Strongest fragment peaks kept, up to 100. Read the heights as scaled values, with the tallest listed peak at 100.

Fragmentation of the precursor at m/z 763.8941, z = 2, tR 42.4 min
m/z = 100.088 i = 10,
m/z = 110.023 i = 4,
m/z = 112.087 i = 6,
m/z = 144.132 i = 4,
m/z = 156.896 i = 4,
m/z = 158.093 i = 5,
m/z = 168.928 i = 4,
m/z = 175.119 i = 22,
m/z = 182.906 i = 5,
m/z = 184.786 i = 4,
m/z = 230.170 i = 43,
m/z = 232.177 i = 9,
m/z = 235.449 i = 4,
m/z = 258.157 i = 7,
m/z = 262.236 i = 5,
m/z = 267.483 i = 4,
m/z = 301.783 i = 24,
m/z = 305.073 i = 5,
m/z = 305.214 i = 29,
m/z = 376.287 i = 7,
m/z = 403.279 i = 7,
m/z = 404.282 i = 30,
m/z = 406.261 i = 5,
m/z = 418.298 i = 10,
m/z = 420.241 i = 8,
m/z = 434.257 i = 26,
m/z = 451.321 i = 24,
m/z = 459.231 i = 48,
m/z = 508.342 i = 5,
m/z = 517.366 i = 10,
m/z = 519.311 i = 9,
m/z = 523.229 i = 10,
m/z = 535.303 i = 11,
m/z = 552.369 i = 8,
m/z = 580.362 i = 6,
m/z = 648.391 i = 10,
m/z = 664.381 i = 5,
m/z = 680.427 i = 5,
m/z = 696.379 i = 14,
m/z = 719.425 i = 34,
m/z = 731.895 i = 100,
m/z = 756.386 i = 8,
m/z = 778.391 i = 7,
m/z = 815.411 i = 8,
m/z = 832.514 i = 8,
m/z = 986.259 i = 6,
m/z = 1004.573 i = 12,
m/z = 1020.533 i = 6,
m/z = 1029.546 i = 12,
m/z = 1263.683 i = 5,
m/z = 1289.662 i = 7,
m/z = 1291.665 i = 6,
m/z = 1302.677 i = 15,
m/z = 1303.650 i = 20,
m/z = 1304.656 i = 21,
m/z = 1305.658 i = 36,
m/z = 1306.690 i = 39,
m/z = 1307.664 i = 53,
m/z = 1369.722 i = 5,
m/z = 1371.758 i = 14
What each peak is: 175.119 y1 +R; 523.229 y4 +SNM[Oxidation]; 434.257 b1 +[TMTpro]-E; 535.303 b2 +T; 648.391 b3 +L; 719.425 b4 +A; 832.514 b5 +L; 1004.573 b7 +GD; 158.093 y1-NH3; 258.157 y2-CH4SO; 459.231 y4-CH4SO; 406.261 a1; 731.895 prec-CH4SO++; 112.087 immonium R-NH3; 305.214 tag ion
Likeliest peptide: [TMTpro]-ETLALGDSNM[Oxidation]R
Match probability: 0.99
Runners-up: none
Molecular formula: C56[13C]7H108N16[15N]2O23S
Calculated monoisotopic mass: 1525.7731 Da
Precursor error: +0.4 ppm
Share of listed intensity explained: 38%

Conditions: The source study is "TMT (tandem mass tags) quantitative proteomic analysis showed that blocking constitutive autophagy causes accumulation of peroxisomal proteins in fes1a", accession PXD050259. The sample is from Arabidopsis thaliana. Experimental condition: material: seedlings; medium: MS solid medium. For digestion, trypsin was used. Fragmentation was carried out by HCD, with Q Exactive HF as the instrument.